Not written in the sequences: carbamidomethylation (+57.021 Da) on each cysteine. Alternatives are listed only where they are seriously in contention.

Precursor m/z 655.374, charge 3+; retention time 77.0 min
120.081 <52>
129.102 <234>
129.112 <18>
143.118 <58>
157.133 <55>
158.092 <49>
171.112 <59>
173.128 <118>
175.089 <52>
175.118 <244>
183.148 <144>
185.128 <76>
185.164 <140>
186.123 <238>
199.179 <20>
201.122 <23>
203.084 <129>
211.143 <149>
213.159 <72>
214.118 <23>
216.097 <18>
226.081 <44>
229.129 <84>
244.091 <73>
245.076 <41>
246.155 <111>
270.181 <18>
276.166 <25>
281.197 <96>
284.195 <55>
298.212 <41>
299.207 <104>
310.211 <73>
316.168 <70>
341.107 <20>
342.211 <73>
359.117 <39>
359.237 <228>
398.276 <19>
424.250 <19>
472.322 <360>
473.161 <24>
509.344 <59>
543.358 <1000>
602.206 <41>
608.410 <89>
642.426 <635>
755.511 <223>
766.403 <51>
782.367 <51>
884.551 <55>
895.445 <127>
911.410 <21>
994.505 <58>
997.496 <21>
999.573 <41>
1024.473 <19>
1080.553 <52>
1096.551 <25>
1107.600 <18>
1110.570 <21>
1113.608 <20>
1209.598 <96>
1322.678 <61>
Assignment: GKLPIVNENDELVAIIAR [75%]; GKLPIVNDQDELVAIIAR [20%]
The evidence is split between these peptides.
Peak labels (top candidate): [(129.11, "imm. R"), (143.12, "internal-VA-CO"), (157.13, "internal-AI-CO"), (158.09, "y1-NH3"), (171.11, "internal-VA"), (175.12, "y1"), (183.15, "internal-LP-CO"), (185.13, "internal-AI"), (185.16, "internal-IV-CO"), (186.12, "b2"), (211.14, "internal-LP"), (213.16, "internal-IV"), (214.12, "internal-VN"), (216.10, "internal-NE-CO"), (226.08, "internal-NE-H2O"), (229.13, "y2-NH3"), (244.09, "internal-NE"), (245.08, "internal-DE"), (246.16, "y2"), (281.20, "b3-H2O"), (284.20, "internal-LVA"), (298.21, "internal-AII"), (299.21, "b3"), (310.21, "internal-PIV"), (341.11, "internal-END-H2O"), (342.21, "y3-NH3"), (359.12, "internal-END"), (359.24, "y3"), (424.25, "internal-PIVN"), (472.32, "y4"), (473.16, "internal-NEND"), (509.34, "b5"), (543.36, "y5"), (608.41, "b6"), (642.43, "y6"), (755.51, "y7"), (884.55, "y8"), (999.57, "y9"), (1080.55, "b10"), (1113.61, "y10"), (1209.60, "b11"), (1322.68, "b12")]

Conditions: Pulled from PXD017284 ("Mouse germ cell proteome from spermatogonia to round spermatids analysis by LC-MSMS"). Origin (species): Mus musculus. Sample details: material: male germ cells; fraction: fraction 3. Proteins were cut into peptides with trypsin. MS instrument: Q Exactive HF | fragmentation: HCD.